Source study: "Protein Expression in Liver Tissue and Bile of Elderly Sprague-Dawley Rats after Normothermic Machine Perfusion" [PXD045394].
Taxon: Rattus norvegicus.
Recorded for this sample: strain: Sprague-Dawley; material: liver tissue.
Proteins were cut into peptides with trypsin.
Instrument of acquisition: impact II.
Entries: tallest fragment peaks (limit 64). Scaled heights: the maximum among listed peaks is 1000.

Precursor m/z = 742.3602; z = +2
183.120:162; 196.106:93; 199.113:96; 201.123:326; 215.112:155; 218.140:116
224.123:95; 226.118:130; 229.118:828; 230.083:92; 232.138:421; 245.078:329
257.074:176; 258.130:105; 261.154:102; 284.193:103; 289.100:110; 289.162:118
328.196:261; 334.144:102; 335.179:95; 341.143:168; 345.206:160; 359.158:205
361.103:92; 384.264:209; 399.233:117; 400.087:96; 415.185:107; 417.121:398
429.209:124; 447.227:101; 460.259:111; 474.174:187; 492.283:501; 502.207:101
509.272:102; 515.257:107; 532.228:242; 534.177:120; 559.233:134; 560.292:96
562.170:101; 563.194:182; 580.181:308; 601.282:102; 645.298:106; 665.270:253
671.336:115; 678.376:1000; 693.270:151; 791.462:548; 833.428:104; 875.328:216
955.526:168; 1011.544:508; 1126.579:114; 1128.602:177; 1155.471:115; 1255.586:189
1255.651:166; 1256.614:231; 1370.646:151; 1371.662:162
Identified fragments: y_2 (232.14) | y_5 (678.38) | y_6 (791.46) | y_8 (1011.54) | y_9 (1126.58) | y_10 (1255.59) | y_11 (1370.65) | b_2 (229.12) | b_6 (693.27) | y_2-NH3 (215.11) | y_3-NH3 (328.20) | a_2 (201.12)
Proposed peptides: {"IDEDGYIWFLGR": "99%"}
Formula: C70H98N16O20
Calculated mass: 1482.7143 Da
Mass error: -5.7 ppm
Bond coverage: 7 of 11
From protein: medium-chain acyl-CoA ligase (Acsm1, A0A0G2K125)
Species: Rattus norvegicus
Observed mass: 1482.706 Da
Order taken from the database: G5-Y6, W8-L10, G11-R12